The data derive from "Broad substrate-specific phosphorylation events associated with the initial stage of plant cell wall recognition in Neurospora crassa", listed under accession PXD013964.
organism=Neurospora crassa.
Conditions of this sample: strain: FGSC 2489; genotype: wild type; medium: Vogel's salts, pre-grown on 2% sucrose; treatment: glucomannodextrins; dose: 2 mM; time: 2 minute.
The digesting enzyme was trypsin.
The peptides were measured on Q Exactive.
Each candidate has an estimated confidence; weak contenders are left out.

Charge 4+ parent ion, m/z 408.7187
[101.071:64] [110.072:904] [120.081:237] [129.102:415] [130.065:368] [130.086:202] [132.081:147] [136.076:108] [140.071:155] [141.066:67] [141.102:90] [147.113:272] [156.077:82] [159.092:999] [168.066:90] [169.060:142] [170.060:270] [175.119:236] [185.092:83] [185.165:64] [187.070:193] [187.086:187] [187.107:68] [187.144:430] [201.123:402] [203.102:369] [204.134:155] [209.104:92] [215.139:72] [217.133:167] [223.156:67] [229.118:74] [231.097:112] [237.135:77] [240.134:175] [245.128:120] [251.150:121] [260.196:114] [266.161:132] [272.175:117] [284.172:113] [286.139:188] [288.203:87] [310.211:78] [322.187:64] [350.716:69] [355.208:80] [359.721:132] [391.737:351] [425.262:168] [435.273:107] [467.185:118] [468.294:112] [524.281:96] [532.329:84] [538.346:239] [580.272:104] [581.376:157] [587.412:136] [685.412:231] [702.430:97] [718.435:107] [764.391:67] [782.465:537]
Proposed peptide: EGVLWDDVHLLAHK
How sure: almost certain, 99%
Formula: C75H114N20O21
Matched intensity: 39%
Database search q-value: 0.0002
Protein: Probable Xaa-Pro aminopeptidase NCU11288 (NCU11288, A7UWH7)
Taxon: Neurospora crassa
Stretches of unproven order: E1-G2, L4-W5, D6-V8
Annotated peaks:
mz,ion
159.09,Imm-W
110.07,Imm-H
129.10,y1-H2O
147.11,y1
130.09,y1-NH3
187.07,b2
286.14,b3
581.38,y5
169.06,b2-H2O
266.16,y2-H2O
359.72,y6²⁺
467.19,internal DDVH
284.17,y2
468.29,y4
718.44,y6
435.27,internal HLLA
524.28,y9²⁺
355.21,y3
322.19,internal LAH